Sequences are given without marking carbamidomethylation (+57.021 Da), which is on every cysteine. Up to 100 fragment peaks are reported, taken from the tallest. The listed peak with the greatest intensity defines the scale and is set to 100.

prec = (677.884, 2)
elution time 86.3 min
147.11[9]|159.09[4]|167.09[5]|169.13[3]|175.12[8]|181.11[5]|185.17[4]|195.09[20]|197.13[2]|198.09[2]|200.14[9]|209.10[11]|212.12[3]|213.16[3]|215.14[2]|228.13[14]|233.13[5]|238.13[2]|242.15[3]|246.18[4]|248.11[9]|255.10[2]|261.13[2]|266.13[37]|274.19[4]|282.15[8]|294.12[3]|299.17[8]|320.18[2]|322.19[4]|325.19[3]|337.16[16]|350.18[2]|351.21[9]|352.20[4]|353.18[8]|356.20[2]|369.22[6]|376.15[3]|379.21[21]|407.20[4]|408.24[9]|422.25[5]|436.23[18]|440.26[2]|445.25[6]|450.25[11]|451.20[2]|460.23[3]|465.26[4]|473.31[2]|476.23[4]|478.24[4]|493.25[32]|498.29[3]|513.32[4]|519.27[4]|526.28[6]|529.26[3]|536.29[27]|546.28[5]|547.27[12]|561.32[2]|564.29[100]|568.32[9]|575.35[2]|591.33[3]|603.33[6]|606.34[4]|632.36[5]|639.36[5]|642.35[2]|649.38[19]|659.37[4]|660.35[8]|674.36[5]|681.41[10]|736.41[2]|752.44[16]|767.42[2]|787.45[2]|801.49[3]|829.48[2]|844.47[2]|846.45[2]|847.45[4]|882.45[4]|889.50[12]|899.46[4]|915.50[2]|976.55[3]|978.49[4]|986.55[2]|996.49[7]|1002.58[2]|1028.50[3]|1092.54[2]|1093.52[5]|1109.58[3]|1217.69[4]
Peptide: [Gln->pyro-Glu]-QVAALHALGAAPPR
Estimated confidence: 99%
Formula: C61H99N19O16 | Share of listed intensity explained: 17% | Cleavages seen: 10 of 13 | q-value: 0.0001 | Source protein: Dynein light intermediate chain (A0A8R2MBB8) | Protein positions: 363-376 | Protein's organism: Bombyx mori
Labelled peaks: y1 at 175.12, b3 at 282.15, a4 at 325.19, y3-H2O at 351.21, y3-NH3 at 352.20, b4 at 353.18, y3 at 369.22, y4-H2O at 422.25, y4 at 440.26, y9++ at 445.25, y6 at 568.32, b6 at 603.33, b7 at 674.36, y7 at 681.41, y8 at 752.44, b8 at 787.45, b9 at 844.47, y9 at 889.50, b10 at 915.50, b11 at 986.55, y10 at 1002.58

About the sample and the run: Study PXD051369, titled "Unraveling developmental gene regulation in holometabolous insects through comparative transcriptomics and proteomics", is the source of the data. The material is from Bombyx mori. Conditions of this sample: material: whole animal; time: egg, freshly laid (white); stage: egg. Protease used: trypsin. The fragmentation method was HCD, and the measurements were made on Orbitrap Exploris 480.